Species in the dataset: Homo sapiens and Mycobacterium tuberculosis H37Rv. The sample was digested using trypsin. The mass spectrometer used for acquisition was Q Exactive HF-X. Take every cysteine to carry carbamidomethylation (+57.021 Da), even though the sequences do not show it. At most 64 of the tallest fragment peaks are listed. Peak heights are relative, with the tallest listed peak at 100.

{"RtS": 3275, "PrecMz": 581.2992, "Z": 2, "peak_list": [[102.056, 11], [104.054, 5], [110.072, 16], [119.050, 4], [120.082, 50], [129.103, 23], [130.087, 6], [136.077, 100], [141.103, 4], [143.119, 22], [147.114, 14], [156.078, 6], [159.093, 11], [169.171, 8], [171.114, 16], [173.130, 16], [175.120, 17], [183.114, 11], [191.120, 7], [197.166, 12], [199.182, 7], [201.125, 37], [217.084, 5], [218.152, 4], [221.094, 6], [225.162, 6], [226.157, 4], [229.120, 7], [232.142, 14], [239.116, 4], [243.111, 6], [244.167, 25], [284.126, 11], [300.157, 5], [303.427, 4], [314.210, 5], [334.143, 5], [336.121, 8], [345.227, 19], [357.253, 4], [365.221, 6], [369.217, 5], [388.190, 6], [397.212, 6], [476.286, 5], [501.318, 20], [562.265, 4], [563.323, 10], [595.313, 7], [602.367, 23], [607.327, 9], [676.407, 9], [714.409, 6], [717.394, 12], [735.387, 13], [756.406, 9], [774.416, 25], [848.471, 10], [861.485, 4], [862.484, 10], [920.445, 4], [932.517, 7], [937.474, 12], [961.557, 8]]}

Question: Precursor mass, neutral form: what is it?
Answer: 1160.584 Da, the result of (m/z minus 1.00728) times 2.

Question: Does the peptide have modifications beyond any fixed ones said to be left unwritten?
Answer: Yes. What should be reported: cyclisation to pyroglutamate on the N-terminus.

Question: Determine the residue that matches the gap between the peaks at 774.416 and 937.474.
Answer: Gap of 163.058 observed, consistent with residue mass 163.063 for tyrosine (Y).

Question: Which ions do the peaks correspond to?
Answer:
* 175.12 = y1 +R
* 232.14 = y2 +G
* 345.23 = y3 +L
* 501.32 = y5 +GV
* 602.37 = y6 +T
* 717.39 = y7 +D
* 774.42 = y8 +G
* 937.47 = y9 +Y
* 388.19 = b3 +[Gln->pyro-Glu]-QLY
* 756.41 = y8-H2O
* 920.45 = y9-NH3
* 336.12 = internal YGD
* 136.08 = imm Y

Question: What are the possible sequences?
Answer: [Gln->pyro-Glu]-QLYGDTGVLGR (99%)
Apparently also in the isolation window: EVAFDLEIPK [z=2] - y1 147.11, b2 229.12, y2 244.17, b3 300.16, y3 357.25, y6 714.41, y8 932.52